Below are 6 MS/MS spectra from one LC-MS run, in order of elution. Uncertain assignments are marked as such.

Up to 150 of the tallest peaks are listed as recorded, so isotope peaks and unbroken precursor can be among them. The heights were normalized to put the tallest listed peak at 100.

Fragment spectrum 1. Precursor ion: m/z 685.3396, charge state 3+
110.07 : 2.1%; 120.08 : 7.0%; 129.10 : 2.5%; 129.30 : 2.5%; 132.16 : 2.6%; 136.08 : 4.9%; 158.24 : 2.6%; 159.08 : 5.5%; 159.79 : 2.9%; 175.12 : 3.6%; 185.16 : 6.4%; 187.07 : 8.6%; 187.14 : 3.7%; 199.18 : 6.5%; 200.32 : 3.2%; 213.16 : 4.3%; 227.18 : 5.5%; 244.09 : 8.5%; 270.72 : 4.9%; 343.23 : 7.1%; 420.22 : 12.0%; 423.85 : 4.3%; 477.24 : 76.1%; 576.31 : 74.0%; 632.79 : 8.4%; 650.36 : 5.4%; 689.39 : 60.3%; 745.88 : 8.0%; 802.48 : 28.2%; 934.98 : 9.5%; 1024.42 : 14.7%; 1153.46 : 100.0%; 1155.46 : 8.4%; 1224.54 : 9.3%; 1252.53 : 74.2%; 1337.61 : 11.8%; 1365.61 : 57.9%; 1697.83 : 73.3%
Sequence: DAGLTNSDIDEVILVGGSTR with a sodium ion in place of a proton (+21.982 Da) (unlocalised) (strong, 90%)
Ion assignments: 175.12 = y1 | 420.22 = y4 | 477.24 = y5 | 576.31 = y6 | 689.39 = y7 | 802.48 = y8 | 1697.83 = y16 | 187.07 = b2 | 244.09 = b3 | 1024.42 = b10 | 1153.46 = b11 | 1252.53 = b12 | 1365.61 = b13 | 159.08 = a2 | 1337.61 = a13 | 185.16 = internal VI-CO | 199.18 = internal IL-CO | 213.16 = internal VI | 227.18 = internal IL

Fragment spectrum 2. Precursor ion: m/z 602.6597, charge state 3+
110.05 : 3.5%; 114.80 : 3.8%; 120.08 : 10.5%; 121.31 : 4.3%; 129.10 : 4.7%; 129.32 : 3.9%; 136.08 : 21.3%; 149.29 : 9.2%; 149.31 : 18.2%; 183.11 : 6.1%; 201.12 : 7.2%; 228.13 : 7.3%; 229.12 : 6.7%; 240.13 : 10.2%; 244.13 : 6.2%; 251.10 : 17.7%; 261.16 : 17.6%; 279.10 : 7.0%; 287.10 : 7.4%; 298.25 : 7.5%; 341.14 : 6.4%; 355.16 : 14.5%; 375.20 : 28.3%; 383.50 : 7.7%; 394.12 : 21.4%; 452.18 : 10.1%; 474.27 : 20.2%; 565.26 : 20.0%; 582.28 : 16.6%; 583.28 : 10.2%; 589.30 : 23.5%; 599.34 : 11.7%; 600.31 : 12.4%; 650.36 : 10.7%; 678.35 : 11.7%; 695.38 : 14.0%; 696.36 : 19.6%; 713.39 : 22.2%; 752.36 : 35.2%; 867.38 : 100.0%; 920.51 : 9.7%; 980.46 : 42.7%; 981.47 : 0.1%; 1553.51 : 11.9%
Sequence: INN(+0.98)GISLLIDYDVNNK (moderate, 75%) / IN(+0.98)NGISLLIDYDVNNK (very weak, 15%)
Ion assignments under the best match: 261.16 = y2 | 375.20 = y3 | 474.27 = y4 | 589.30 = y5 | 752.36 = y6 | 867.38 = y7 | 980.46 = y8 | 228.13 = b2 | 713.39 = b7 | 129.10 = y1-H2O | 244.13 = y2-NH3 | 695.38 = b7-H2O | 696.36 = b7-NH3 | 183.11 = internal IS-H2O | 201.12 = internal IS | 229.12 = internal ID | 251.10 = internal DY-CO | 279.10 = internal DY | 287.10 = internal NN(+0.98)G | 394.12 = internal DYD | 136.08 = immonium Y | 981.47 = y8 M+1

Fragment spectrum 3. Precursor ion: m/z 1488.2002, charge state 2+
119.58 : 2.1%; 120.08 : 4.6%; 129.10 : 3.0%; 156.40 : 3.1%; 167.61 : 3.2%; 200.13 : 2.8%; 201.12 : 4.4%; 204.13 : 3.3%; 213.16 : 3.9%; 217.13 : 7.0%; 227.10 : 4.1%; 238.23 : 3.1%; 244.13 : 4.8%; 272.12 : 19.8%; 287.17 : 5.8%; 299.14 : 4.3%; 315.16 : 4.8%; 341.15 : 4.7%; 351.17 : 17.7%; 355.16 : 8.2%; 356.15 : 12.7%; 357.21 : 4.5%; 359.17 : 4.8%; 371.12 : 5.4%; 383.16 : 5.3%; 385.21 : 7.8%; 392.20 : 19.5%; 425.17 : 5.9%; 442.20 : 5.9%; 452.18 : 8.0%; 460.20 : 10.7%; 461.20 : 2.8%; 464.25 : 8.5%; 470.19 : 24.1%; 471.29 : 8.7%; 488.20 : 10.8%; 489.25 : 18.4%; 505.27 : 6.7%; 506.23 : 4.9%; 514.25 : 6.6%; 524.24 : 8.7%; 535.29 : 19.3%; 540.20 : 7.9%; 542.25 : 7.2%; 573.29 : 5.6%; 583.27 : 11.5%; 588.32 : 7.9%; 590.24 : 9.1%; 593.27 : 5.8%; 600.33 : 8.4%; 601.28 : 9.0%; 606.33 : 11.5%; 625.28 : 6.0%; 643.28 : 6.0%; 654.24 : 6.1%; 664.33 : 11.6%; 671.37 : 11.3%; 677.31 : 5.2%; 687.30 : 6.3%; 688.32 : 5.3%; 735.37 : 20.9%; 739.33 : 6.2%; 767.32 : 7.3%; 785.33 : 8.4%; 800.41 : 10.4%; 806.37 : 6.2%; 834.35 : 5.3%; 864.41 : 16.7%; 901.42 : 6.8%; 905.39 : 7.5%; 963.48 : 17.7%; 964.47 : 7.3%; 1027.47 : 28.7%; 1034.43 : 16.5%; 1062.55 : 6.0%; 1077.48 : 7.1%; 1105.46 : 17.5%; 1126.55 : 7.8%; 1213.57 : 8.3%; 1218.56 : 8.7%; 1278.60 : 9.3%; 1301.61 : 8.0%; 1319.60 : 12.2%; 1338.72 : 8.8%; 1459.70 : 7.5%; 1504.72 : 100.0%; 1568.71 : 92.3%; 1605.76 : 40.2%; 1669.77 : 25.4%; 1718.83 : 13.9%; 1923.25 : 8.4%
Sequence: SEN(+0.98)GVISNPFFLTPEESVYEAEALM(+15.99)GK (strong, 95%)
Theoretical neutral mass: 2974.3794 Da
Ion assignments: 204.13 = y2 | 351.17 = y3 | 464.25 = y4 | 535.29 = y5 | 664.33 = y6 | 735.37 = y7 | 864.41 = y8 | 1027.47 = y9 | 1126.55 = y10 | 1213.57 = y11 | 1568.71 = y14 | 1669.77 = y15 | 488.20 = b5 | 601.28 = b6 | 688.32 = b7 | 1504.72 = b14 | 129.10 = y1-H2O | 287.17 = y3-CH4SO | 471.29 = y5-CH4SO | 600.33 = y6-CH4SO | 671.37 = y7-CH4SO | 800.41 = y8-CH4SO | 963.48 = y9-CH4SO | 1062.55 = y10-CH4SO | 1605.76 = y15-CH4SO | 1718.83 = y16-CH4SO | 371.12 = b4-H2O | 470.19 = b5-H2O | 583.27 = b6-H2O | 785.33 = b8-NH3 | 460.20 = a5 | 573.29 = a6 | 213.16 = internal VI | 227.10 = internal PE | 272.12 = internal N(+0.98)GV | 299.14 = internal SNP | 315.16 = internal ISN | 356.15 = internal PEE | 357.21 = internal GVIS | 359.17 = internal NPF | 385.21 = internal N(+0.98)GVI | 392.20 = internal PFF | 461.20 = internal EALM(+15.99) | 606.33 = internal PFFLT | 120.08 = immonium F

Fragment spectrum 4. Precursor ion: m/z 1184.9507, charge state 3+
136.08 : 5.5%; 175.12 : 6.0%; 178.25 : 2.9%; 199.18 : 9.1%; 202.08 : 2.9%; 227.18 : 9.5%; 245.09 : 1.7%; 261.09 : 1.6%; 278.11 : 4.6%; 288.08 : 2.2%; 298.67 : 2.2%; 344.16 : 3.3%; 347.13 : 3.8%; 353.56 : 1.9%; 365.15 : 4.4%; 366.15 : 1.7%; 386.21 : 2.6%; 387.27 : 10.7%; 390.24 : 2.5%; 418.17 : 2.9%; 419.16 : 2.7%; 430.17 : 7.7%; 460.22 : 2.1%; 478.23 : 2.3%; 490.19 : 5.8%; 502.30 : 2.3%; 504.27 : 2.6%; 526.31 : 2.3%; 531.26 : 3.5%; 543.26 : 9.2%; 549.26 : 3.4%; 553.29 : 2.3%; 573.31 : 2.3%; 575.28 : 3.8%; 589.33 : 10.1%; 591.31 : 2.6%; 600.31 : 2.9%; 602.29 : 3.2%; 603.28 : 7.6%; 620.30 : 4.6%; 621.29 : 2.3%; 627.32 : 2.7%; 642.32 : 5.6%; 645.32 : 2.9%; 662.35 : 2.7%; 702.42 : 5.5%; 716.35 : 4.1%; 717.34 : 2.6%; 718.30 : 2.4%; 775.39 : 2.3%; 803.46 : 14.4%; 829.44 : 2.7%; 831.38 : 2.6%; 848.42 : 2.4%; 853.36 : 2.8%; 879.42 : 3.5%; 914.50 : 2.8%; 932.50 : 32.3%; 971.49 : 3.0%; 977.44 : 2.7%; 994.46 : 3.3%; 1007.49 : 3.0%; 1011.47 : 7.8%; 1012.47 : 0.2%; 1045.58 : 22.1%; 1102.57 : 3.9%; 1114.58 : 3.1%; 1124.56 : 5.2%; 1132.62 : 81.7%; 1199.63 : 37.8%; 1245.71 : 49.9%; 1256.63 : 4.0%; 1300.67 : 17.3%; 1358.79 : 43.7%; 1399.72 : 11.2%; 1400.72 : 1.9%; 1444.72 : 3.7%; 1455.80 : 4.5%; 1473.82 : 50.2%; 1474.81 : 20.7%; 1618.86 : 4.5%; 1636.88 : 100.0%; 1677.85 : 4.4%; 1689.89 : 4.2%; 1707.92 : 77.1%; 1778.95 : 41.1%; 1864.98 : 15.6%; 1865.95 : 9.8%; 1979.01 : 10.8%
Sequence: FN(-17.03)GQLVDLTKPLETDGSIEIVTPGSEEALEVLR (very weak, 30%) / FNGQ(-17.03)LVDLTKPLETDGSIEIVTPGSEEALEVLR (very weak, 5%) / anything else (moderate, 65%)
These differ only in where the modification sits.
Ion assignments under the best match: 175.12 = y1 | 387.27 = y3 | 1102.57 = y10 | 1199.63 = y11 | 600.31 = y11 2+ | 1300.67 = y12 | 245.09 = b2 | 430.17 = b4 | 543.26 = b5 | 642.32 = b6 | 971.49 = b9 | 591.31 = y11-H2O 2+

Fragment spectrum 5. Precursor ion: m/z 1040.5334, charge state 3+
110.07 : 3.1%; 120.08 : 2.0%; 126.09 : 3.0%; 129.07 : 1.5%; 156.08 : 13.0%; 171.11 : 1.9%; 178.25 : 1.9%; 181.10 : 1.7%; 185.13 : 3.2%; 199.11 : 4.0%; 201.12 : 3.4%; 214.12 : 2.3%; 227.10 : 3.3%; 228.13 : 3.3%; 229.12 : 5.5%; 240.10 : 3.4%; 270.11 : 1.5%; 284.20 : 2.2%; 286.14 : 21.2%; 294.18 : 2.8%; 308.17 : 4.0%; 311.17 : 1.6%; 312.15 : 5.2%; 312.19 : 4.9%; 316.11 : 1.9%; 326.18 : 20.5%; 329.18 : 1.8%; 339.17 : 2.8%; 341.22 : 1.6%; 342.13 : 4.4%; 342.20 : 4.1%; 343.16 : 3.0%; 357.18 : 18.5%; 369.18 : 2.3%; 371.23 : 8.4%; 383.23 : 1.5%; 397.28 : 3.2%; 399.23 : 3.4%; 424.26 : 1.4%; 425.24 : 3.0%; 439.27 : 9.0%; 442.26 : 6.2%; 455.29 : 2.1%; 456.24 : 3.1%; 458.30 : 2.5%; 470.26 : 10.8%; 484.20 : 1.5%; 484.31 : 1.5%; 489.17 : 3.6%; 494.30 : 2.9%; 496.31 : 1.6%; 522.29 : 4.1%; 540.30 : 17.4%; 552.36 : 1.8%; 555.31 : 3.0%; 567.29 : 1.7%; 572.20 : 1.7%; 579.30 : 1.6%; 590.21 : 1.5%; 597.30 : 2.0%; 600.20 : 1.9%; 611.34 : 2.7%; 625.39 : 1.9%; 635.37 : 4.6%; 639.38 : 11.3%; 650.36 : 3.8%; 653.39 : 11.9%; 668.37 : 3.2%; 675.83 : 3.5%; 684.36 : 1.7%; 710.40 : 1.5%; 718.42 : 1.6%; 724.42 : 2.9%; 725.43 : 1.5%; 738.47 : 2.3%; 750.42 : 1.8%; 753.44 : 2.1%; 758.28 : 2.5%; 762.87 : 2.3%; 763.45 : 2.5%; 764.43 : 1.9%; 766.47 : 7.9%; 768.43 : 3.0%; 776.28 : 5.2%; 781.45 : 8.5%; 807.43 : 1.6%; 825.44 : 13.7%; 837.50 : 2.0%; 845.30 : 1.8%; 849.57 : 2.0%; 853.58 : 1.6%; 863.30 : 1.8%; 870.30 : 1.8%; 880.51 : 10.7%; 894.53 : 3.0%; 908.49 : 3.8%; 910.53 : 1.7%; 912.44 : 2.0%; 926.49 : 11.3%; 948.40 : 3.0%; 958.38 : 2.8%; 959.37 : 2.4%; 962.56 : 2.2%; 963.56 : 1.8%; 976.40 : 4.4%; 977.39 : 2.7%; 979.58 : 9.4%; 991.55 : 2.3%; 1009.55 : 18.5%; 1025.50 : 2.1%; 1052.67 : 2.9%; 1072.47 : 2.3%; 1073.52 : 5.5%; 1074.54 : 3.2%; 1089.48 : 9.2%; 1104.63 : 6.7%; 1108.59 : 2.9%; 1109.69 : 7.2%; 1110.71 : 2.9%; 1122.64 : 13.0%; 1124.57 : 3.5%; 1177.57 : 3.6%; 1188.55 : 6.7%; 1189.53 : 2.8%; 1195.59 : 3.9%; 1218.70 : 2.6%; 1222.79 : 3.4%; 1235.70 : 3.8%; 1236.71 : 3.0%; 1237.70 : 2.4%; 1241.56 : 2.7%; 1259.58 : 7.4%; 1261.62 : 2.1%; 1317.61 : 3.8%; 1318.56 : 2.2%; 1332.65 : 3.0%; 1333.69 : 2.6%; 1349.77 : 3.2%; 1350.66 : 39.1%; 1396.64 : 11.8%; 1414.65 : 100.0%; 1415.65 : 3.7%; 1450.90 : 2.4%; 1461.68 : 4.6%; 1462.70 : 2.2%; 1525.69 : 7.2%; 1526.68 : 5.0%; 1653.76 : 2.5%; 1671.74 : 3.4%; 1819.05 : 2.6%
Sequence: LGDLAPTLLDLLNVEQPEDM(+15.99)TGESLIK(+42.01)H (strong, 90%)
Theoretical neutral mass: 3118.5744 Da
Ion assignments: 156.08 = y1 | 326.18 = y2 | 439.27 = y3 | 552.36 = y4 | 639.38 = y5 | 768.43 = y6 | 825.44 = y7 | 926.49 = y8 | 1073.52 = y9 | 1188.55 = y10 | 1317.61 = y11 | 1414.65 = y12 | 1671.74 = y14 | 171.11 = b2 | 286.14 = b3 | 399.23 = b4 | 470.26 = b5 | 668.37 = b7 | 781.45 = b8 | 894.53 = b9 | 1009.55 = b10 | 1122.64 = b11 | 1235.70 = b12 | 1349.77 = b13 | 308.17 = y2-H2O | 750.42 = y6-H2O | 807.43 = y7-H2O | 908.49 = y8-H2O | 1350.66 = y12-CH4SO | 1396.64 = y12-H2O | 1525.69 = y13-NH3 | 762.87 = y13-H2O 2+ | 1653.76 = y14-H2O | 650.36 = b7-H2O | 763.45 = b8-H2O | 991.55 = b10-H2O | 1104.63 = b11-H2O | 371.23 = a4 | 442.26 = a5 | 181.10 = internal PT-H2O | 185.13 = internal LA | 199.11 = internal PT | 201.12 = internal SL | 214.12 = internal NV | 227.10 = internal PE | 228.13 = internal LN | 229.12 = internal DL | 284.20 = internal IK(+42.01) | 294.18 = internal PTL-H2O | 312.19 = internal PTL | 339.17 = internal VEQ-H2O | 341.22 = internal LLN | 342.13 = internal PED | 342.20 = internal LLD | 343.16 = internal NVE | 357.18 = internal VEQ | 383.23 = internal LAPT | 397.28 = internal LIK(+42.01) | 455.29 = internal LLDL | 456.24 = internal DLLN | 484.20 = internal EQPE | 484.31 = internal SLIK(+42.01) | 489.17 = internal PEDM(+15.99) | 540.30 = internal PTLLD | 590.21 = internal PEDM(+15.99)T | 653.39 = internal PTLLDL | 110.07 = immonium H | 126.09 = immonium K(ac)-NH3 | 1236.71 = b12 M+1 | 1415.65 = y12 M+1 | 1526.68 = y13-NH3 M+1

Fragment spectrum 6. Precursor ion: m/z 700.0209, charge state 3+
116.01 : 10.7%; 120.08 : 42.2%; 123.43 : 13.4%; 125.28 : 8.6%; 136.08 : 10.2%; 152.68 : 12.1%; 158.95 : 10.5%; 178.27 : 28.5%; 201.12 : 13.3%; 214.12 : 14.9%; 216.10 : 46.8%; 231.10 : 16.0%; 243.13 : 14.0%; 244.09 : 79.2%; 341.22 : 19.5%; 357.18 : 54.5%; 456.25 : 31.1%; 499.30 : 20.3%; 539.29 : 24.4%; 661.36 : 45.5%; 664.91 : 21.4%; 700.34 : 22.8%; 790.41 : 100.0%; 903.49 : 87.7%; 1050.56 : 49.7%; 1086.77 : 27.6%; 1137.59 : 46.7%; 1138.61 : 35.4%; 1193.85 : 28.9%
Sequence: (+57.02)-DALVTEFQSFLENTATVR (very weak, 30%) / D(+57.02)ALVTEFQSFLENTATVR (very weak, 10%) / anything else (weak, 60%)
These differ only in where the modification sits.
Ion assignments under the best match: 661.36 = y6 | 790.41 = y7 | 903.49 = y8 | 1050.56 = y9 | 1137.59 = y10 | 244.09 = b2 | 357.18 = b3 | 456.25 = b4 | 539.29 = b5-H2O | 216.10 = a2 | 201.12 = internal VT | 231.10 = internal TE | 243.13 = internal LE | 120.08 = immonium F

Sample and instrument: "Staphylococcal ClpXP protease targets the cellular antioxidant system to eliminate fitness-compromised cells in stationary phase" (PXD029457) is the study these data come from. Species: Staphylococcus aureus. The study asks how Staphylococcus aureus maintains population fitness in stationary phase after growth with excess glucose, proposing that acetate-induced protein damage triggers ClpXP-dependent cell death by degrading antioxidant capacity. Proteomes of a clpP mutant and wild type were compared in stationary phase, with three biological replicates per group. 100 µg protein reduced (DTT), alkylated (iodoacetamide), trypsin digested, C18 cleaned; 500 ng on 50 cm PepMap C18 nanoLC, 155 min gradient; Orbitrap Fusion Lumos DDA, HCD, MS1 120k, MS2 30k. Digestion was done with trypsin. Acquired on Orbitrap Fusion Lumos.